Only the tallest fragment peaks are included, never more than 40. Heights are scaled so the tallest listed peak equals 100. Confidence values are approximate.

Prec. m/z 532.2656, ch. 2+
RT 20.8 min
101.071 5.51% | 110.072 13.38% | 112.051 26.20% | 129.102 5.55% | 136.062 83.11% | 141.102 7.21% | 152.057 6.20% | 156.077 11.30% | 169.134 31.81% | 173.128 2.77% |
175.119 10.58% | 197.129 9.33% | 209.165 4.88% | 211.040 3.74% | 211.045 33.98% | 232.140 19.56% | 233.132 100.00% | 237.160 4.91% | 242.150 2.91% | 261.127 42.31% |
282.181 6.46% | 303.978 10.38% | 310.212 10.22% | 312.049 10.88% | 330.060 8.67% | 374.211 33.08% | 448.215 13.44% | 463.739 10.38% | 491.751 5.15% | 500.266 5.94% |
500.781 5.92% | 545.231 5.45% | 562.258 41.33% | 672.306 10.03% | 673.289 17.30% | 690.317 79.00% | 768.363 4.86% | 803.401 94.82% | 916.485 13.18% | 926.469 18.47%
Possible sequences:
1. M[Oxidation]LLQNSEGR (prob. 0.99)
Modifications: oxidation on M1
Chemical formula: C42H74N14O16S
Theoretical neutral mass: 1062.5128 Da
Mass error: +3.6 ppm
Bond coverage: 7 of 8
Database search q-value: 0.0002
Source protein: U5 small nuclear ribonucleoprotein 200 kDa helicase (Snrnp200, Q6P4T2)
Position in protein: 1367-1375
Observed mass: 1062.517 Da
Fragment matches:
101.071 5.51% [immonium Q] | 110.072 13.38% [unknown] | 112.051 26.20% [unknown] | 129.102 5.55% [unknown] | 136.062 83.11% [unknown] | 141.102 7.21% [unknown] | 152.057 6.20% [unknown] | 156.077 11.30% [unknown] | 169.134 31.81% [unknown] | 173.128 2.77% [unknown] |
175.119 10.58% [y1] | 197.129 9.33% [b2-CH4SO] | 209.165 4.88% [unknown] | 211.040 3.74% [unknown] | 211.045 33.98% [unknown] | 232.140 19.56% [y2] | 233.132 100.00% [a2] | 237.160 4.91% [unknown] | 242.150 2.91% [internal-LQ] | 261.127 42.31% [b2] |
282.181 6.46% [unknown] | 303.978 10.38% [unknown] | 310.212 10.22% [b3-CH4SO] | 312.049 10.88% [unknown] | 330.060 8.67% [unknown] | 374.211 33.08% [b3] | 448.215 13.44% [y4] | 463.739 10.38% [unknown] | 491.751 5.15% [unknown] | 500.266 5.94% [parent-CH4SO^2+] |
500.781 5.92% [unknown] | 545.231 5.45% [y5-NH3] | 562.258 41.33% [y5] | 672.306 10.03% [y6-H2O] | 673.289 17.30% [y6-NH3] | 690.317 79.00% [y6] | 768.363 4.86% [unknown] | 803.401 94.82% [y7] | 916.485 13.18% [y8] | 926.469 18.47% [unknown]

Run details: The sample was prepared from Mus musculus. Sample conditions: material: brain hemisphere dissociated cells; genotype: wild type (R6/2 littermate); treatment: not cross-linked; extract: oligo(dT) pull-down of RNA-bound peptides; method: Q Exactive HF, C18 nanoLC, DDA. Enzymatic digestion was performed using trypsin. Frag. method: HCD.